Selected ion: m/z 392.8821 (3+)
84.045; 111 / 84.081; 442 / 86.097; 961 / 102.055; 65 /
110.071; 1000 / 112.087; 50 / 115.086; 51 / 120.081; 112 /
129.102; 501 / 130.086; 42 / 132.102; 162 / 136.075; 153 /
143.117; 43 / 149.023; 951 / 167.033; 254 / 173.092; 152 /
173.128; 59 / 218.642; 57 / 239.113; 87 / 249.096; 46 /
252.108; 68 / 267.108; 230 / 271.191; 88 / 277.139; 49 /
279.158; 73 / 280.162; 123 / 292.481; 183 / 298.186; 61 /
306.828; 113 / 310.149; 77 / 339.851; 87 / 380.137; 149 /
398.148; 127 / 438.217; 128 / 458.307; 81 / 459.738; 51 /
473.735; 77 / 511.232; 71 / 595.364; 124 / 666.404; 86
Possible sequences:
1. HEMLAHRAVL | 0.99
Modifications: none
Formula: C51H85N17O13S
Theoretical neutral mass: 1175.6233 Da
Cleavages seen: 8 of 9
Taxon: Homo sapiens
Observed mass: 1175.624 Da
What each peak is: 110.071 [immonium H], 86.097 [immonium L/I], 267.108 [b2], 132.102 [y1], 380.137 [b3-H2O], 438.217 [b7^2], 398.148 [b3], 595.364 [y5], 84.045 [immonium E-H2O], 239.113 [a2], 666.404 [y6], 458.307 [y4], 473.735 [b8^2], 511.232 [b4], 102.055 [immonium E], 298.186 [y5^2], 112.087 [immonium R-NH3], 249.096 [b2-H2O]

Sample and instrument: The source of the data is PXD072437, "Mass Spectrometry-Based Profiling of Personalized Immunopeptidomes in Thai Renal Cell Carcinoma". Species: Homo sapiens. Conditions of this sample: material: kidney tumour tissue; clinical group: renal cell carcinoma; extract: HLA class I immunopeptides (W6/32 immunoprecipitation); fraction: 1. Digestion: none; peptides measured without protease treatment. Which instrument? Q Exactive HF.